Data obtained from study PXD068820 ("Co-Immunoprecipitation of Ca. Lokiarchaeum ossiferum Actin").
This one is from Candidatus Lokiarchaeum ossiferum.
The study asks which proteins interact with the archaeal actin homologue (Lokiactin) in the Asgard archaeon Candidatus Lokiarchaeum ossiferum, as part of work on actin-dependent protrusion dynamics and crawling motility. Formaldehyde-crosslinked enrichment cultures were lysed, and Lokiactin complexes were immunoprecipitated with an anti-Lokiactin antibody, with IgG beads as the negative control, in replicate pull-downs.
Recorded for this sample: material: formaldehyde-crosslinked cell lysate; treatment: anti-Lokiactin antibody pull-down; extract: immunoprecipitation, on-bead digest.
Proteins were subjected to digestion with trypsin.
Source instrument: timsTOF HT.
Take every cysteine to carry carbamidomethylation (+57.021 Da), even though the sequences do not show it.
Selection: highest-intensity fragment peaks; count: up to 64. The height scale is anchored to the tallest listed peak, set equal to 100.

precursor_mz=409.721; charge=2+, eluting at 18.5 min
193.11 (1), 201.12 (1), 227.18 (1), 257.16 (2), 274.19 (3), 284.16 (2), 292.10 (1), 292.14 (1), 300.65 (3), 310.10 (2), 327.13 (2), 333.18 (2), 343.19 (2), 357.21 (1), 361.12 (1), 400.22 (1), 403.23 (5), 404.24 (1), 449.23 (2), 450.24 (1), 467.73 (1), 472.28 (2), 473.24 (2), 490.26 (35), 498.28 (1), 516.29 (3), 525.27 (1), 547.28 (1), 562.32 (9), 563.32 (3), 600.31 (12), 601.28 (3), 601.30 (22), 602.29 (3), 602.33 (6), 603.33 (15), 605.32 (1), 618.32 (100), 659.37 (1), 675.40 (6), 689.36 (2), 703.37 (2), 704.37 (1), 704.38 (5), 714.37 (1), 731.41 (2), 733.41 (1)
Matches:
* SIQSEVR	firm
Elemental formula: C33H59N11O13
Backbone bonds with an ion: 5 of 6
Measured neutral mass: 817.427 Da
What each peak is: b2 = 201.12; y2-NH3 = 257.16; y2 = 274.19; y5-H2O++ = 300.65; y6-H2O++ = 357.21; y3 = 403.23; y4-NH3 = 473.24; y4 = 490.26; y5-H2O = 600.31; y5-NH3 = 601.30; y5 = 618.32; y6-NH3 = 714.37; y6 = 731.41